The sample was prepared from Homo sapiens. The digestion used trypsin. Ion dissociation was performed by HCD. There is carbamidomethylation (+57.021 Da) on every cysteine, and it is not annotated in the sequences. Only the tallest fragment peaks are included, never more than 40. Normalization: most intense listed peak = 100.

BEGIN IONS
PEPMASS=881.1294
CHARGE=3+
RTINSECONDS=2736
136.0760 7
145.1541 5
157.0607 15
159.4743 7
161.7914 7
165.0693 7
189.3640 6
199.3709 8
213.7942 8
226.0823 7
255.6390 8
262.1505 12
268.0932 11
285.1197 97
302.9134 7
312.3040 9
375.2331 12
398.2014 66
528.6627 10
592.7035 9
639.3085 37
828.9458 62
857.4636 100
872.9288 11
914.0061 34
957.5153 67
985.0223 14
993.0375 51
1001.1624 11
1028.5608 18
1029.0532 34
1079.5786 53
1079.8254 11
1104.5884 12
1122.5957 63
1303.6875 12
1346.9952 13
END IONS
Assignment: (+42.01)-NQLSTAASLGPSGLQNHGQHLILSR, probability 90%
Mods: acetylation on the N-terminus; Chemical formula: C112H185N37O37; Bonds covered: 11 of 24; Organism: Homo sapiens
What each peak is: {"y2": 262.1505, "y3": 375.2331, "y15++": 828.9458, "y16++": 857.4636, "y17++": 914.0061, "y18++": 957.5153, "y19++": 993.0375, "y20++": 1028.5608, "y22++": 1122.5957, "b1": 157.0607, "b2": 285.1197, "b3": 398.2014, "b2-NH3": 268.0932, "b6-H2O": 639.3085}